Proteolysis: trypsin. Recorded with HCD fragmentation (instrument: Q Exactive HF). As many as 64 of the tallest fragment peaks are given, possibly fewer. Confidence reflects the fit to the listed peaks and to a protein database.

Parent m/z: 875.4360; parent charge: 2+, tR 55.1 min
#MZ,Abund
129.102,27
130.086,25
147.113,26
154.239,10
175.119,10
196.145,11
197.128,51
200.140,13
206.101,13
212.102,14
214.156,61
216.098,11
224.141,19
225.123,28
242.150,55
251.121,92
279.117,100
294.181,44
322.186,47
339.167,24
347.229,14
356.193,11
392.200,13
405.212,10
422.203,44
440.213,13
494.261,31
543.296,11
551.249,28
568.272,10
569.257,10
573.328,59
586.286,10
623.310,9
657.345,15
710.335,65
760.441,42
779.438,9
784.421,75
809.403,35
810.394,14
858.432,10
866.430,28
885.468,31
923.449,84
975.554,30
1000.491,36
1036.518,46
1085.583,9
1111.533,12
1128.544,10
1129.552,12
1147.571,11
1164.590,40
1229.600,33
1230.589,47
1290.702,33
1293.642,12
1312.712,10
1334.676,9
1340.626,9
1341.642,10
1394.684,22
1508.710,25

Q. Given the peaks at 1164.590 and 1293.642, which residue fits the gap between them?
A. The interval measures 129.052 and matches glutamate (E), residue mass 129.043.

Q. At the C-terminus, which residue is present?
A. Lysine, K.

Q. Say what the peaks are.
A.
y1	147.113
y2	294.181
y4	494.261
y5	623.310
y6	710.335
y7	809.403
y8	923.449
y10	1164.590
y11	1293.642
y12	1394.684
y13	1508.710
b2	242.150
b3	356.193
b5	586.286
y1-H2O	129.102
y1-NH3	130.086
y3-H2O	405.212
y10-NH3	1147.571
b2-H2O	224.141
b2-NH3	225.123
b3-NH3	339.167
b4-NH3	440.213
b5-H2O	568.272
b5-NH3	569.257
b7-NH3	810.394
a2	214.156
p-H2O^2	866.430
int(NT)	216.098

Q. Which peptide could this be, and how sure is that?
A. QLNTEQINVSEAEFK - secure, 99%

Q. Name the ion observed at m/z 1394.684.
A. The ion y12 accounts for m/z 1394.684: the last 12 residues (TEQINVSEAEFK), charge 1+.

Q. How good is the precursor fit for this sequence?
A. The error is -0.4 ppm relative to the theoretical m/z of 875.4363.

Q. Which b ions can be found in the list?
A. b2, b3 and b5.

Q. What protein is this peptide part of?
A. Myosin heavy chain-like, isoform B (Mhcl, Q8INC3), residues 1905 to 1919.